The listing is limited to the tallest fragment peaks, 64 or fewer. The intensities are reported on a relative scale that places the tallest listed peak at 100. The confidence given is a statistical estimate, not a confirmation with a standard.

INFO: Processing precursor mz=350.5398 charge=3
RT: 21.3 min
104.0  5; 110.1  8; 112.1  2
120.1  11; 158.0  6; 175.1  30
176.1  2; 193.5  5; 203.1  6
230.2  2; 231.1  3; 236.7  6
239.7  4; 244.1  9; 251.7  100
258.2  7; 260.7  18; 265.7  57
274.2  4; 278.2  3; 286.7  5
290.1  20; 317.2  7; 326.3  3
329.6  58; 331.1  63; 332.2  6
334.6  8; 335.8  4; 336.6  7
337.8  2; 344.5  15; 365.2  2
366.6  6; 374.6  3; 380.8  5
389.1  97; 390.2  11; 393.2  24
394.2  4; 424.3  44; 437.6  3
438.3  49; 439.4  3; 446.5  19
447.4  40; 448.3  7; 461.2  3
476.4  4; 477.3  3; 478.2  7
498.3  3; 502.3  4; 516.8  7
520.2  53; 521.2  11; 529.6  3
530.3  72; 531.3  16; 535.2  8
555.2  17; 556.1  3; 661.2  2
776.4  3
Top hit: (+229.16)-REGFGVR, very high, 99%
Modifications: a TMT 6/10/11-plex tag on the N-terminus | Chemical formula: C43[13C]4H77N14[15N]O12 | Calculated mass: 1048.5981 Da | Matched intensity: 31% | Bond coverage: 5 of 6 | Protein's organism: Mus musculus | Neutral mass: 1048.598 Da | Stretches of unproven order: R1-E2
Peak assignments: y1 (175.1), y2 (274.2), y3 (331.1), y4 (478.2), y4 2+ (239.7), y5 (535.2), b5 (776.4), b5 2+ (389.1), b6 2+ (438.3), b2-NH3 (498.3), b3-NH3 (555.2), parent-H2O 3+ (344.5), imm F (120.1), b3-NH3 iso1 (556.1)

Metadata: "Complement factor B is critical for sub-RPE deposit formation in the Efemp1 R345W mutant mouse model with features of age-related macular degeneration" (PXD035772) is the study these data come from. The origin of the sample is Mus musculus. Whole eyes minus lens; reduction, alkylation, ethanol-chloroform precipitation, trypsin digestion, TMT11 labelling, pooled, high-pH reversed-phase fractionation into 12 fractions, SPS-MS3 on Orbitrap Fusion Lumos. For digestion, trypsin was used. Instrument: Orbitrap Fusion Lumos; fragmentation: CID. Fragments were measured at unit resolution, so match them within 0.5 m/z.